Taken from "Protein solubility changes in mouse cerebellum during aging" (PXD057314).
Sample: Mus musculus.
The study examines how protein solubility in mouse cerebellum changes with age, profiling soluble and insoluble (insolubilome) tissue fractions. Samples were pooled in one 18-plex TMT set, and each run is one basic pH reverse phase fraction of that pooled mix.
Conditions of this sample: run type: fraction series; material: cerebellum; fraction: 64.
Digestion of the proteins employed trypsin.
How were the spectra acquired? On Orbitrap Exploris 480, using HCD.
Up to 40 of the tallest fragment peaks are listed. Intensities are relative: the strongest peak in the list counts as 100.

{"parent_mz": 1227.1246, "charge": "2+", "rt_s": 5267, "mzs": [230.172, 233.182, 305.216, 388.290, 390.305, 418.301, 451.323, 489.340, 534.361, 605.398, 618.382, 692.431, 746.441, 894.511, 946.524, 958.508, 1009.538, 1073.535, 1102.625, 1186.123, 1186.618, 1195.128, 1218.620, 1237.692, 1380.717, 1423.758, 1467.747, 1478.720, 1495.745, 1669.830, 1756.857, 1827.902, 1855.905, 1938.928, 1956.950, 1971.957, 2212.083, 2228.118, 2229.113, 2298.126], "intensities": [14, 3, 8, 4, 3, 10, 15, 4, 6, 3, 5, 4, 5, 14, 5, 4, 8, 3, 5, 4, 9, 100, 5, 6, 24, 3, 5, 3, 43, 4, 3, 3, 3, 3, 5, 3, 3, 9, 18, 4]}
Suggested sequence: (+304.21)-LAEQAERYDDMASAM(+15.99)K(+304.21) (prob. 85%) or (+304.21)-LAEQAERYDDM(+15.99)ASAMK(+304.21) (prob. 15%)
Calculated monoisotopic mass: 2452.2223 Da | Error: +5.0 ppm | Bonds covered: 10 of 15 | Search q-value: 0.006 | Protein: 14-3-3 protein eta (Ywhah, P68510) | Location: 13-28 | Precursor neutral mass: 2452.235 Da
Peak annotations for the first candidate: {"451.323": "y(1)", "958.508": "y(6)", "1073.535": "y(7)", "418.301": "b(1)", "489.340": "b(2)", "618.382": "b(3)", "746.441": "b(4)", "946.524": "b(6)", "1102.625": "b(7)", "1380.717": "b(9)", "1495.745": "b(10)", "1855.905": "b(14)", "534.361": "y(2)-CH4SO", "605.398": "y(3)-CH4SO", "692.431": "y(4)-CH4SO", "894.511": "y(6)-CH4SO", "1009.538": "y(7)-CH4SO", "1971.957": "y(15)-CH4SO", "1478.720": "b(10)-NH3", "1938.928": "b(15)-CH4SO", "390.305": "a(1)", "1467.747": "a(10)", "1827.902": "a(14)", "1195.128": "prec-CH4SO++", "1218.620": "prec-NH3++", "305.216": "cleaved tag"}